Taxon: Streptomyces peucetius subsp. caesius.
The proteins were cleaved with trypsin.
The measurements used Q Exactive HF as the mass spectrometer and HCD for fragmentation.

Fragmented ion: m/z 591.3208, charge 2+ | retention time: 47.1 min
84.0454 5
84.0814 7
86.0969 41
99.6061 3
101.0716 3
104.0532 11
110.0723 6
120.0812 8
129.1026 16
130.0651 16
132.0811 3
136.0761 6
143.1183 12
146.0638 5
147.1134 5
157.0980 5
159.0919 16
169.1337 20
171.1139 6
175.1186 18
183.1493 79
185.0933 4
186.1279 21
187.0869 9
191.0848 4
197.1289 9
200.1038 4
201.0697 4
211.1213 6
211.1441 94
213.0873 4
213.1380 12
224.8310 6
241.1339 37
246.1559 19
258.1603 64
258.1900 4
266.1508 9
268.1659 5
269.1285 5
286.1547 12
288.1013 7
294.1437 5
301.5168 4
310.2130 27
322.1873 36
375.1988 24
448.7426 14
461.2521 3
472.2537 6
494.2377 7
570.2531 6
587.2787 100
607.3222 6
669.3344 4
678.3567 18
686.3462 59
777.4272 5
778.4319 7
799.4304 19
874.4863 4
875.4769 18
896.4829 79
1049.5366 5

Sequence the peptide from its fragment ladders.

Precursor (2+) at m/z 591.3208: neutral mass 1180.627 Da.

For the y series, read from the C-terminus and start from water plus a proton (19.018):
y1 175.1186: +156.1008 = R
y2 246.1559: +71.0373 = A
y3 375.1988: +129.0429 = E
y5 587.2787: +212.0799 = possibly D + P
y6 686.3462: +99.0675 = V
y7 799.4304: +113.0842 = L/I
y8 896.4829: +97.0525 = P
From: last y ion; to: whole peptide (MH+); difference: 285.15 = possibly E + R, or V + W

Combined: {285.15}PLV{212.0799}EAR. These steps give only the mass of each gap. Each L may be isoleucine.

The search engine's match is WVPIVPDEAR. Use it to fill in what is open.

WV weighs 285.148, for the gap of 285.15.
PD weighs 212.080, for the gap of 212.0799.
Whole peptide: calculated 1180.624 Da, measured 1180.627.

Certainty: 99%
Fragment assignments: 175.1186 [y1], 246.1559 [y2], 375.1988 [y3], 587.2787 [y5], 294.1437 [y5^2], 686.3462 [y6], 799.4304 [y7], 896.4829 [y8], 448.7426 [y8^2], 286.1547 [b2], 570.2531 [y5-NH3], 258.1603 [a2], 169.1337 [internal VP-CO], 183.1493 [internal PI-CO], 185.0933 [internal PD-CO], 197.1289 [internal VP], 211.1441 [internal PI], 213.0873 [internal PD], 310.2130 [internal VPI], 84.0454 [Imm-E-H2O], 86.0969 [Imm-L/I], 159.0919 [Imm-W]